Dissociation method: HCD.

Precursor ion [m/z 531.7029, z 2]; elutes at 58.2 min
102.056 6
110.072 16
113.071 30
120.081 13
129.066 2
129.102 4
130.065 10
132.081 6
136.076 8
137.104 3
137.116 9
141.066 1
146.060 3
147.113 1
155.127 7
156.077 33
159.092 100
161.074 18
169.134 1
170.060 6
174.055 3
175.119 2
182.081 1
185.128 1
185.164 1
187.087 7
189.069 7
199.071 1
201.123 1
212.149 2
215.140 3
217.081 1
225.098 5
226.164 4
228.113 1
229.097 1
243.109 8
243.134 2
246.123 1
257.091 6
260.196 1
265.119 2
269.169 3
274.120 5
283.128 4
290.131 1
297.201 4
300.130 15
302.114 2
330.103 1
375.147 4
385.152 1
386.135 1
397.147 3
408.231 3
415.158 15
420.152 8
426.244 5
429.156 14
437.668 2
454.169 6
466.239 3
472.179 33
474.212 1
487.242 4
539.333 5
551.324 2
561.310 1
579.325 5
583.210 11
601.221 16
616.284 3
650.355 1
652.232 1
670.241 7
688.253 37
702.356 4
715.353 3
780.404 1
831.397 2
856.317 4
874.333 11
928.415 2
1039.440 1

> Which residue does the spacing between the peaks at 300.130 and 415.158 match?
The spacing of 115.028 matches asparagine (N) with deamidation, whose residue mass is 115.027.

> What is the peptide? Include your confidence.
GMWSEGN[Deamidated]GSH (prob. 0.99)

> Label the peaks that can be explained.
immonium W 159.092; y7 688.253; y1 156.077; y5 472.179; a2 161.074; immonium H 110.072; y6 601.221; y4 415.158; y3 300.130; y8-NH3++ 429.156; y6-H2O 583.210; y8 874.333; y2 243.109; y7-H2O 670.241; b2 189.069; y5-H2O 454.169; immonium E 102.056; int WS 274.120; y2-H2O 225.098; b3 375.147; y8-H2O 856.317; y4-H2O 397.147; y8++ 437.668; int SE-H2O 199.071; int WS-CO 246.123; int SE 217.081

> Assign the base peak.
At m/z 159.092 the ion is immonium W, which denotes the immonium ion of tryptophan.